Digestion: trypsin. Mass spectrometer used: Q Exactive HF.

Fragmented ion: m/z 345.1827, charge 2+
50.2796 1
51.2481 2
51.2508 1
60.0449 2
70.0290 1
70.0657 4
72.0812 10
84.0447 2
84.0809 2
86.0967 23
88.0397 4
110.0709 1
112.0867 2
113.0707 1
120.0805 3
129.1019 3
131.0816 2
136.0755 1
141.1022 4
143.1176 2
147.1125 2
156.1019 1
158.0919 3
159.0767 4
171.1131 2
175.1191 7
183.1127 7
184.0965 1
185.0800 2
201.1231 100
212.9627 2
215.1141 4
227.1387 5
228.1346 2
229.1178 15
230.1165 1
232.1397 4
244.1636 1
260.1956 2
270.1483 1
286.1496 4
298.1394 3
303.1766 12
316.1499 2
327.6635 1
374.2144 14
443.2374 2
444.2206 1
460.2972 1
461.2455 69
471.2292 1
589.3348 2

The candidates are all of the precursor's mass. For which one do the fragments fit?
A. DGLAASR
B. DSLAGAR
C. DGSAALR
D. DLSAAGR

Option D. Totals of matched b and y ions: 1 for A, 4 for B, 1 for C and 7 for D.

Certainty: confident
Peak labels: 60.0449 = imm. S; 86.0967 = imm. L/I; 88.0397 = a(1); 112.0867 = imm. R-17; 131.0816 = internal SA-28; 158.0919 = y(1)-17; 159.0767 = internal SA; 175.1191 = y(1); 201.1231 = a(2); 215.1141 = y(2)-17; 229.1178 = b(2); 232.1397 = y(2); 286.1496 = y(3)-17; 298.1394 = b(3)-18; 303.1766 = y(3); 316.1499 = b(3); 374.2144 = y(4); 443.2374 = y(5)-18; 444.2206 = y(5)-17; 461.2455 = y(5)